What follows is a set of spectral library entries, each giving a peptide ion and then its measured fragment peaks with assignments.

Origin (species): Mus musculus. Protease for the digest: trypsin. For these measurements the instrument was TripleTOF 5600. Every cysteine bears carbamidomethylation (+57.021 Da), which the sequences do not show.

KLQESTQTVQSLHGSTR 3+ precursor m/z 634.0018
{101.0724, 286} <immonium Q>
{110.0682, 358}
{141.1068, 215}
{161.0957, 215}
{195.0813, 288}
{212.1082, 286}
{230.1194, 595}
{279.1463, 288} <y5^2+>
{282.1204, 215} <internal-HGS>
{352.2234, 286}
{363.1981, 215} <y3>
{365.1657, 286}
{392.1583, 215}
{420.2234, 999} <y4>
{431.1858, 215}
{440.2208, 234}
{454.2467, 306}
{516.2723, 215}
{523.2644, 216}
{540.2421, 143} <y5-17>
{557.2814, 644} <y5>
{568.3254, 143}
{584.2859, 143}
{601.3199, 145}
{670.3638, 359} <y6>
{687.3925, 216}
{757.3792, 713} <y14-17^2+>
{771.4212, 215}
{815.4218, 430} <b7>
{849.4500, 215}
{868.4199, 358} <y8-17>
{885.4363, 569} <y8>
{885.4919, 286}
{898.4569, 358} <b8-18>
{916.4551, 143}
{920.4422, 145}
{932.5651, 143}
{940.4745, 162}
{984.5278, 235} <y9>
{1078.5581, 143}
{1085.5645, 216} <y10>
{1202.5320, 143}
{1266.5300, 143}
{1314.6865, 145} <y12>
Match probability: 99%

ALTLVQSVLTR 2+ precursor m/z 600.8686
{110.0733, 481}
{111.0846, 201}
{120.0818, 240}
{129.1031, 280}
{136.0750, 201}
{175.1171, 481} <y1>
{187.1436, 331}
{197.1242, 173}
{212.1004, 201}
{215.1351, 202}
{216.0915, 201}
{228.1318, 242}
{246.1328, 425}
{261.1566, 253}
{268.1685, 535} <b3-18>
{273.1565, 213}
{286.1747, 374} <b3>
{315.1646, 161} <internal-VQS>
{317.1005, 163}
{381.2464, 242} <b4-18>
{384.2301, 162}
{417.1727, 213}
{457.2608, 202}
{466.2429, 263}
{495.2797, 161}
{538.2833, 242}
{561.3182, 765}
{575.3626, 360} <y5>
{585.2861, 172}
{615.3276, 242}
{655.3298, 183}
{660.3767, 374}
{669.3244, 172}
{685.3727, 242}
{686.4091, 183}
{690.3616, 172}
{703.3986, 761} <y6>
{703.4311, 519}
{705.3658, 132}
{713.3294, 132}
{714.3759, 425}
{732.3946, 133}
{740.3569, 201}
{754.4146, 161}
{798.3821, 161}
{802.4506, 242}
{802.4907, 999} <y7>
{815.4316, 161}
{832.4418, 212}
{842.4316, 763}
{895.5153, 142}
{911.4647, 242}
{913.5188, 816}
{915.5558, 282} <y8>
{941.4805, 322}
{942.5148, 162}
{973.4686, 161}
{1016.5794, 170}
{1016.6274, 293} <y9>
{1111.5439, 161}
{1147.6001, 213}
{1182.6362, 92}
{1183.6110, 172}
{1323.6492, 121}
Match probability: 98%